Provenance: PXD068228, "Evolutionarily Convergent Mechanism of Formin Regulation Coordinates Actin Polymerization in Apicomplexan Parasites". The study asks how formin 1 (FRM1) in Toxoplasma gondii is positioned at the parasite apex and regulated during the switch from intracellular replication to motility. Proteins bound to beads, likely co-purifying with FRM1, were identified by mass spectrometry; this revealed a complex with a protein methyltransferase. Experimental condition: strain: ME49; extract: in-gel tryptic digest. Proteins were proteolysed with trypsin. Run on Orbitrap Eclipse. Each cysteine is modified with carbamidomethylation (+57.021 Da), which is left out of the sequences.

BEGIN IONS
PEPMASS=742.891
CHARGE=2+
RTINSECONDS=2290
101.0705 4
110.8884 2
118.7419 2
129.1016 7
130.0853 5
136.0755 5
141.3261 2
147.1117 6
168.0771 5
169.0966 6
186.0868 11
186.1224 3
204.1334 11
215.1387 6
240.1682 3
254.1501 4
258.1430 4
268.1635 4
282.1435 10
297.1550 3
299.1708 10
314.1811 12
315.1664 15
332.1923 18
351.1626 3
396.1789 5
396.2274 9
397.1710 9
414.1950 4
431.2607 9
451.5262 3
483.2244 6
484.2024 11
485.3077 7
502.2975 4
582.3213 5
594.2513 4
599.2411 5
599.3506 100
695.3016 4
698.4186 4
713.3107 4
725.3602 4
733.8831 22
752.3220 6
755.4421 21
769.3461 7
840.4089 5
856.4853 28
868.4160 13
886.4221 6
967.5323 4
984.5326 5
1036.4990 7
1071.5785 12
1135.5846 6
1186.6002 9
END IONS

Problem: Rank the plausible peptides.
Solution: QGLDSQTGVPAVQGK [0.99]

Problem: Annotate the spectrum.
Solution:
* 101.0705 = a1
* 129.1016 = y1-H2O
* 130.0853 = y1-NH3
* 147.1117 = y1
* 168.0771 = b2-H2O
* 169.0966 = int. PA
* 186.0868 = b2
* 186.1224 = y2-H2O
* 204.1334 = y2
* 254.1501 = int. GVP
* 258.1430 = int. TGV
* 268.1635 = int. VPA
* 282.1435 = b3-NH3
* 299.1708 = b3
* 314.1811 = y3-H2O
* 315.1664 = y3-NH3
* 332.1923 = y3
* 397.1710 = b4-NH3
* 414.1950 = b4
* 431.2607 = y4
* 483.2244 = b5-H2O
* 484.2024 = b5-NH3
* 502.2975 = y5
* 582.3213 = y6-NH3
* 599.3506 = y6
* 698.4186 = y7
* 713.3107 = b7-NH3
* 733.8831 = precursor-H2O++
* 755.4421 = y8
* 769.3461 = b8-H2O
* 856.4853 = y9
* 868.4160 = b9-H2O
* 886.4221 = b9
* 1036.4990 = b11-H2O
* 1071.5785 = y11
* 1186.6002 = y12

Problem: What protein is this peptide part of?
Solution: RRP12 HEAT domain-containing protein (TGME49_202980, S8GNM8), residues 121 to 135.